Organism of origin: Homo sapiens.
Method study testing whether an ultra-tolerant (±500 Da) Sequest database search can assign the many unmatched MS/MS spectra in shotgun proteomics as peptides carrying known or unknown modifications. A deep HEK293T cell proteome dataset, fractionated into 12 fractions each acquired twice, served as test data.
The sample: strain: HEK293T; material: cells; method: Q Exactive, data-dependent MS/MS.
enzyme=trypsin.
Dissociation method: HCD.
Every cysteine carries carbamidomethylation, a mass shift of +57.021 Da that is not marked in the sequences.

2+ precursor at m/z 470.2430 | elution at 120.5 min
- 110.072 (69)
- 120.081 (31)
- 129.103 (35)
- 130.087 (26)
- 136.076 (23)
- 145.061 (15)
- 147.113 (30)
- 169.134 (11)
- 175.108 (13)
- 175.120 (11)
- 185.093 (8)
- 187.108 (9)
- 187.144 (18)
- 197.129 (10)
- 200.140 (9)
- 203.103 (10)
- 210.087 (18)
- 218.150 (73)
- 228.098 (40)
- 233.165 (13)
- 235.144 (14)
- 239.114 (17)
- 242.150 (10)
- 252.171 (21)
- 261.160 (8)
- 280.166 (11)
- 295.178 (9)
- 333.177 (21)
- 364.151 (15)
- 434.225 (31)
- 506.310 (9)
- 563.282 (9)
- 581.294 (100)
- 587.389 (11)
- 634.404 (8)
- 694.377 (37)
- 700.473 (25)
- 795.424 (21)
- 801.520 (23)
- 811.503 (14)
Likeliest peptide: (+43.01)-TTIFTDAK (near certain)
Elemental formula: C41H66N10O15
Calculated mass: 938.4709 Da
Intensity explained: 58%
Source protein: Elongin-B (ELOB, Q15370)
Position in protein: 12-19
Species: Homo sapiens
Neutral mass: 938.471 Da
Fragment annotation: 120.081 [imm F], 129.103 [y1-18], 130.087 [y1-17], 145.061 [b1], 147.113 [y1], 200.140 [y2-18], 218.150 [y2], 228.098 [b2-18], 233.165 [internal IF-28], 261.160 [internal IF], 333.177 [y3], 364.151 [internal FTD], 434.225 [y4], 563.282 [y5-18], 581.294 [y5], 694.377 [y6], 795.424 [y7]